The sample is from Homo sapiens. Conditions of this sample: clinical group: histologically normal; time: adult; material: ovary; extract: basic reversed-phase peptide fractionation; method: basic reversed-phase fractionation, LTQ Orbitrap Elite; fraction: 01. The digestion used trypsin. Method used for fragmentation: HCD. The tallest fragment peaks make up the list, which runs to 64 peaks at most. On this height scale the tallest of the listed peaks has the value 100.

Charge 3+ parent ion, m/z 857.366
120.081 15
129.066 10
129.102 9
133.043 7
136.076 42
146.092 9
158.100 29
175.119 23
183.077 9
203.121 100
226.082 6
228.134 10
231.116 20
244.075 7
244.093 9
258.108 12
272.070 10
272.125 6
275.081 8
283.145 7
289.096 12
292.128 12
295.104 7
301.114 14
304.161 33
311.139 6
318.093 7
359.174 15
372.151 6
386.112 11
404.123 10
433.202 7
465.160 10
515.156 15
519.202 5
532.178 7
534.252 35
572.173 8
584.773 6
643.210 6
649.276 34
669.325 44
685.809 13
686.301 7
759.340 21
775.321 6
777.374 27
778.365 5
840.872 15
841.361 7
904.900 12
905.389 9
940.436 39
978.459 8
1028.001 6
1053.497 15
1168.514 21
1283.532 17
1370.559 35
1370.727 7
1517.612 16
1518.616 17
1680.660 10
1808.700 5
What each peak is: y1+ +R (175.119) | y2+ +E (304.161) | y3+ +E (433.202) | y4+ +T (534.252) | y5+ +D (649.276) | y6+ +K (777.374) | y7+ +Y (940.436) | y9++ +DI (584.773) | y11++ +SD (685.809) | y12++ +F (759.340) | y13++ +Y (840.872) | y15++ +GA (904.900) | b2+ +MV (231.116) | b3+ +Q (359.174) | b4+ +C[Carbamidomethyl] (519.202) | a2+ (203.121) | int GA (129.066) | int NE-H2O (226.082) | int VQ (228.134) | int NE (244.093) | int EGA (258.108) | int C[Carbamidomethyl]N (275.081) | int YF-CO (283.145) | int QC[Carbamidomethyl] (289.096) | int GAY (292.128) | int NEG (301.114) | int YF (311.139) | int SDD (318.093) | int NEGA (372.151) | int C[Carbamidomethyl]NE-H2O (386.112) | int C[Carbamidomethyl]NE (404.123) | int FSDD (465.160) | int QC[Carbamidomethyl]NE (532.178) | imm F (120.081) | imm C(cam) (133.043) | imm Y (136.076)
Peptide: MVQC[Carbamidomethyl]NEGAYFSDDIYKDTEER, confident, 99%
Source protein: GTPase IMAP family member 7 (GIMAP7, Q8NHV1)
Neutral mass: 2569.076 Da